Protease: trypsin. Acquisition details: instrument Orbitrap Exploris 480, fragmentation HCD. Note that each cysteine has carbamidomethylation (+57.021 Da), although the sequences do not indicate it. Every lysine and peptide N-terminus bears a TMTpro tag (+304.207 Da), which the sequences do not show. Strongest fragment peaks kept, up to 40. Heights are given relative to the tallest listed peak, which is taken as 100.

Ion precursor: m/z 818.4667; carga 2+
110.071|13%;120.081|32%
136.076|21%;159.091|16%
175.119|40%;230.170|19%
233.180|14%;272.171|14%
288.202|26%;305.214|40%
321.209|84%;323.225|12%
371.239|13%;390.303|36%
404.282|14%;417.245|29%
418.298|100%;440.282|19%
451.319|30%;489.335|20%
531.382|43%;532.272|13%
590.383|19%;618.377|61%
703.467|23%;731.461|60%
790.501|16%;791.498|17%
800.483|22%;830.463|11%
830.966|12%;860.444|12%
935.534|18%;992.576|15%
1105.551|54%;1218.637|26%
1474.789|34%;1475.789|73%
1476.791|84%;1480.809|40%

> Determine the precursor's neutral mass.
Multiplying (m/z − 1.00728) by 2 gives a neutral mass of 1634.919 Da.

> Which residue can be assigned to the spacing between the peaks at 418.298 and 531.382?
A difference of 113.084 is observed; it matches leucine or isoleucine (L/I), residue mass 113.084.

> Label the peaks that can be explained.
175.119 [y1]; 288.202 [y2]; 417.245 [y3]; 532.272 [y4]; 1105.551 [y9]; 1218.637 [y10]; 418.298 [b1]; 531.382 [b2]; 791.498 [b4]; 390.303 [a1]; 136.076 [immonium Y]; 305.214 [intact tag]

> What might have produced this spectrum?
LLPYLAEDELR
Confidence: firm, 99%
Not ruled out: none found